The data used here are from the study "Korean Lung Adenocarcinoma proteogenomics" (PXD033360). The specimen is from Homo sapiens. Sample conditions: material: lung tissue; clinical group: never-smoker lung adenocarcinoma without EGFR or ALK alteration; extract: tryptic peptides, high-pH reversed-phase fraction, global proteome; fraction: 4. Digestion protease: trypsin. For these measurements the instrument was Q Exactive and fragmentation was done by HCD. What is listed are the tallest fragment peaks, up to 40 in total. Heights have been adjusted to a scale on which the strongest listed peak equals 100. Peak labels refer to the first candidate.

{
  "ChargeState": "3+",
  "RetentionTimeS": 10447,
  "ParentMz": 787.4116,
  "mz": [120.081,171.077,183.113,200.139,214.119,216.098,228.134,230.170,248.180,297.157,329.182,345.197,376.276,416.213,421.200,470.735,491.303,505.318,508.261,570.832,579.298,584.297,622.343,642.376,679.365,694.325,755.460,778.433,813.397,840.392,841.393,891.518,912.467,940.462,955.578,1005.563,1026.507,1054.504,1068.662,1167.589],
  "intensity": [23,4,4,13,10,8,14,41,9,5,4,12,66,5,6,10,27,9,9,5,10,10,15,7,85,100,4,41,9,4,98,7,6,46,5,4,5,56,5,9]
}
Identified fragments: 376.28 = y1 +K[+229.1629]; 491.30 = y2 +D; 622.34 = y3 +M; 679.37 = y4 +G; 778.43 = y5 +V; 891.52 = y6 +L; 1005.56 = y7 +N; 345.20 = b1 +[+229.1629]-D; 508.26 = b2 +Y; 579.30 = b3 +A; 694.33 = b4 +D; 841.39 = b5 +F; 940.46 = b6 +V; 1054.50 = b7 +N; 1167.59 = b8 +L; 813.40 = a5; 912.47 = a6; 1026.51 = a7; 200.14 = int. NL-28; 214.12 = int. VN; 216.10 = int. TN; 228.13 = int. NL; 329.18 = int. TNL; 416.21 = int. NLST; 120.08 = Imm-F; 230.17 = cleaved tag
What it could be:
  [+229.1629]-DYADFVNLSTNLVGMDK[+229.1629]: 0.99
PTMs: a TMT 6/10/11-plex tag on the N-terminus and a TMT 6/10/11-plex tag on K17 | Calculated mass: 2359.2135 Da | Precursor error: -0.2 ppm | Explained intensity: 89% | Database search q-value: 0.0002 | Taxon: Homo sapiens | Neutral mass: 2359.213 Da